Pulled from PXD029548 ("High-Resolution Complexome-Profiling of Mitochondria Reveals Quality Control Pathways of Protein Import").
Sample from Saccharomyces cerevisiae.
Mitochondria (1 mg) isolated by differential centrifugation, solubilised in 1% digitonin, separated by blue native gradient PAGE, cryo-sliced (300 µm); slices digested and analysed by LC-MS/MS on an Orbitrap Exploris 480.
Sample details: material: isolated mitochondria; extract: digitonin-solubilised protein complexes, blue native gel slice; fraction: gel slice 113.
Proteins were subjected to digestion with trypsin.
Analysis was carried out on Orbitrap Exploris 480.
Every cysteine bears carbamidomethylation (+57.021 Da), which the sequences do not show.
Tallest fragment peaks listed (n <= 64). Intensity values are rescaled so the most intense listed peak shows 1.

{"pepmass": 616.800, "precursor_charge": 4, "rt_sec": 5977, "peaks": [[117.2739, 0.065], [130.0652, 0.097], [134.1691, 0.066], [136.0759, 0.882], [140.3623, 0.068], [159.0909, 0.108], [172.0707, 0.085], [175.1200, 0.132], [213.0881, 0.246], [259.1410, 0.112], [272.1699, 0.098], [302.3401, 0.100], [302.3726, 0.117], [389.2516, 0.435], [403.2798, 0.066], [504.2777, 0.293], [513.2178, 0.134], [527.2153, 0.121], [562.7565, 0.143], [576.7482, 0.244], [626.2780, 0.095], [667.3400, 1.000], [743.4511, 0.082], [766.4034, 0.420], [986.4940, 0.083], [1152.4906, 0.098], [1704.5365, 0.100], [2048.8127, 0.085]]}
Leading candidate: HNKPDDCWVVINGYVYDLTR
Posterior probability: 90%
Modifications: only the fixed ones
Formula: C110H162N30O33S
Monoisotopic mass: 2463.1641 Da
Intensity explained: 78%
Bond coverage: 9 of 19
Protein match: L-lactate dehydrogenase (cytochrome) (CYB2, P00175)
Residues: 99-118
Taxon: Saccharomyces cerevisiae
Precursor neutral mass: 2463.171 Da
Peak annotations:
- 136.0759: imm. Y
- 159.0909: imm. W
- 172.0707: int(NG)
- 175.1200: y1
- 213.0881: int(PD)
- 259.1410: y2-NH3
- 389.2516: y3
- 504.2777: y4
- 527.2153: b8++
- 576.7482: b9++
- 626.2780: b10++
- 667.3400: y5
- 766.4034: y6
- 986.4940: y8
- 1152.4906: b9